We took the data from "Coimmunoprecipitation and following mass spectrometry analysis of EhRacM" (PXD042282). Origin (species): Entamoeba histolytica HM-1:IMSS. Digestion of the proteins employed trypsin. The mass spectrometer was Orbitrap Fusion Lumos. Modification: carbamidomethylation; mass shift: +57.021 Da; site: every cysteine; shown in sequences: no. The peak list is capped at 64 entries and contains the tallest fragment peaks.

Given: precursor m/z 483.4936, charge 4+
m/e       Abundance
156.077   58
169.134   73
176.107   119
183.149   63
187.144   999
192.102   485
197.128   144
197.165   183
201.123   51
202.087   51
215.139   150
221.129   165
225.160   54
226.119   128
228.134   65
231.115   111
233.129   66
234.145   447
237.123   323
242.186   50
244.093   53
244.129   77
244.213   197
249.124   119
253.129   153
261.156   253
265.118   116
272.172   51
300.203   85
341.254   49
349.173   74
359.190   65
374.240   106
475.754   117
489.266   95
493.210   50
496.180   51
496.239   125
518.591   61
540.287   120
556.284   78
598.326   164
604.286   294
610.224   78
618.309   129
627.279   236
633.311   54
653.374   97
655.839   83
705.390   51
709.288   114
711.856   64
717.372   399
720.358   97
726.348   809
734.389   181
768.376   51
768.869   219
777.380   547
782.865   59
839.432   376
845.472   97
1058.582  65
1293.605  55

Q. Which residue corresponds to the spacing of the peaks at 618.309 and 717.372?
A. Observed difference: 99.063. Matching residue: valine (V). Residue mass: 99.068.

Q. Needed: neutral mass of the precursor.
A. In daltons, 1929.945, from (m/z − 1.00728) × 4.

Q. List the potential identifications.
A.
  YTINEDHNVKVEDINK - 0.99

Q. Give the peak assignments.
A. 261.156 y2 +NK; 374.240 y3 +I; 489.266 y4 +D; 618.309 y5 +E; 717.372 y6 +V; 359.190 y6++; 845.472 y7 +K; 1058.582 y9 +NV; 598.326 y10++ +H; 655.839 y11++ +D; 720.358 y12++ +E; 777.380 y13++ +N; 518.591 y13+++; 556.284 y14+++ +I; 265.118 b2 +YT; 244.129 y2-NH3; 768.376 y13-H2O++; 768.869 y13-NH3++; 237.123 a2; 496.180 internal-NEDH
Probable second peptide in the scan: KIVMFDSK [z=2] - 234.145 y2; 242.186 b2; 341.254 b3; 349.173 y3; 496.239 y4; 627.279 y5; 726.348 y6; 734.389 b6; 839.432 y7